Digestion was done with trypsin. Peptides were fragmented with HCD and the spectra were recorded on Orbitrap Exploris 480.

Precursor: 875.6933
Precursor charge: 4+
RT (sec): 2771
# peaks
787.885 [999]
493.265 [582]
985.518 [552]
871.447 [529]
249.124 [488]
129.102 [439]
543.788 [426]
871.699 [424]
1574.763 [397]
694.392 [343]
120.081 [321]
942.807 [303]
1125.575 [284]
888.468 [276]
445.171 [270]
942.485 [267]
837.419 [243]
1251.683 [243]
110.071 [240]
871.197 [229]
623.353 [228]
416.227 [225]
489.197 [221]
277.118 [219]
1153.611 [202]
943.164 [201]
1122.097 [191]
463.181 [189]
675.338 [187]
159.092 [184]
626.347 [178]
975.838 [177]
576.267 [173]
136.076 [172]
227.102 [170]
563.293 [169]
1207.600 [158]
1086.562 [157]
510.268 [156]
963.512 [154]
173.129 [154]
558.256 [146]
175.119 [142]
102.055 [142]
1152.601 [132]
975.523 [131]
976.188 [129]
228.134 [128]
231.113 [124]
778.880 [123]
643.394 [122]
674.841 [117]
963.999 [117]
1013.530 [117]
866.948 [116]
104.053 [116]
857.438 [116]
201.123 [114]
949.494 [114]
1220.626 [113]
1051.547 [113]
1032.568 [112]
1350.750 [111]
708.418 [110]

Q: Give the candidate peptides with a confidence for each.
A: EFADLVSYARKYGVNIVPEFDTPGHALSFTR
Assignment confidence: highly likely

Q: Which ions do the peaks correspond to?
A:
175.119  y1 +R
510.268  y4 +SFT
623.353  y5 +L
694.392  y6 +A
416.227  y7^2+ +H
888.468  y8 +G
985.518  y9 +P
493.265  y9^2+
1086.562  y10 +T
543.788  y10^2+
674.841  y12^2+ +FD
1574.763  y14 +PE
787.885  y14^2+
837.419  y15^2+ +V
942.485  y25^3+
1051.547  y28^3+ +DLV
277.118  b2 +EF
463.181  b4 +AD
576.267  b5 +L
675.338  b6 +V
857.438  b15^2+
963.512  b17^2+ +IV
1207.600  b21^2+
871.447  b23^3+ +TP
778.880  y14-H2O^2+
445.171  b4-H2O
558.256  b5-H2O
102.055  a1
249.124  a2
871.197  p-H2O^4+
173.129  internal LS-CO
201.123  internal LS
227.102  internal PE
228.134  internal NI
489.197  internal PEFD
563.293  internal PGHALS
110.071  imm H
120.081  imm F
136.076  imm Y

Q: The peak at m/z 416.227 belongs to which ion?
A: The peak at m/z 416.227 comes from y7^2+, that is, the last 7 residues (HALSFTR), charge 2+.

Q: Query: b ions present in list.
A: b2, b4, b5, b6, b15, b17, b21 and b23.